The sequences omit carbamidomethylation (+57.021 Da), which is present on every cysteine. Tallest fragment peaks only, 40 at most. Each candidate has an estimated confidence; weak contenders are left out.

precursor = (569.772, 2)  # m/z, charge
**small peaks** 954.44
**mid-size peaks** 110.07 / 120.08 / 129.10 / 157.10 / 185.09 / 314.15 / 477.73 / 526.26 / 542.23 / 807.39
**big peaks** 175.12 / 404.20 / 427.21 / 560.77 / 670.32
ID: SPFHKDHDR
P(correct): 0.99
Formula: C49H71N17O15
Calculated monoisotopic mass: 1137.5316 Da
Bond coverage: 7 of 8
Protein: Deoxyguanosinetriphosphate triphosphohydrolase-like protein (dgt, Q88L33)
Residues: 25-33
Measured neutral mass: 1137.529 Da
Order not fixed by the main ion series: H7-D8
Marked peaks: y1+ (175.12) | y6++ (404.20) | prec-H2O++ (560.77) | y3+ (427.21) | y5+ (670.32) | y7++ (477.73) | immonium H (110.07) | y6+ (807.39) | a2+ (157.10) | b2+ (185.09) | immonium F (120.08) | b3-H2O+ (314.15) | y8++ (526.26) | y4+ (542.23)

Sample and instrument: Sampled organism(s): Pseudomonas putida KT2440. Sample details: strain: PaW85 (KT2440 isogenic); material: whole cells; genotype: rluA deletion; medium: M9 glucose + casamino acids; time: mid-log phase. The proteins had been digested by trypsin. Measurements were performed with LTQ Orbitrap XL as the instrument.